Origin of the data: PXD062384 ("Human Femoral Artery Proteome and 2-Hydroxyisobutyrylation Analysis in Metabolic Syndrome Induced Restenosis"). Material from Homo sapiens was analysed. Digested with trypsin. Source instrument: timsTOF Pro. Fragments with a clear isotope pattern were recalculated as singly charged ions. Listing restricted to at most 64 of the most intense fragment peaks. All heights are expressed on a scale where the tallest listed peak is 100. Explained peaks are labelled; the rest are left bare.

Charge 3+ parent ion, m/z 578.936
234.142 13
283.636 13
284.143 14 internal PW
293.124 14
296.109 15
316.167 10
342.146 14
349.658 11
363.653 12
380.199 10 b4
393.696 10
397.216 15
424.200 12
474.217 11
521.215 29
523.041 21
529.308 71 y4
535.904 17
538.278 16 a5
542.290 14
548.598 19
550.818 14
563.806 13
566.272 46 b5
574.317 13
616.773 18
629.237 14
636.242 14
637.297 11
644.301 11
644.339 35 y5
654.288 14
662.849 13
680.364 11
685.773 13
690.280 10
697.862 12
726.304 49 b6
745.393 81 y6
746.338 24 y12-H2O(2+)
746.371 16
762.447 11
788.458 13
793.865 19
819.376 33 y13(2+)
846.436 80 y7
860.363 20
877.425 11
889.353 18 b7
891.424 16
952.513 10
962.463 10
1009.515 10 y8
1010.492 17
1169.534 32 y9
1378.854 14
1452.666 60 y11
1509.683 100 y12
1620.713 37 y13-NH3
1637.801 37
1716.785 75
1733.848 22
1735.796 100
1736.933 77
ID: PQGPWC[Carbamidomethyl]YTTDPEKR
Certainty: confident
Other contenders: -
Modifications: carbamidomethylation on C6; Elemental formula: C76H111N21O24S; Intensity explained: 44%; Backbone bonds with an ion: 10 of 13; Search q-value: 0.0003; Protein match: Plasminogen (PLG, P00747); Residues: 159-172; Species: Homo sapiens; Neutral mass: 1733.786 Da; Cleavage: one end was not made by the enzyme; Order not fixed by the main ion series: P11-R14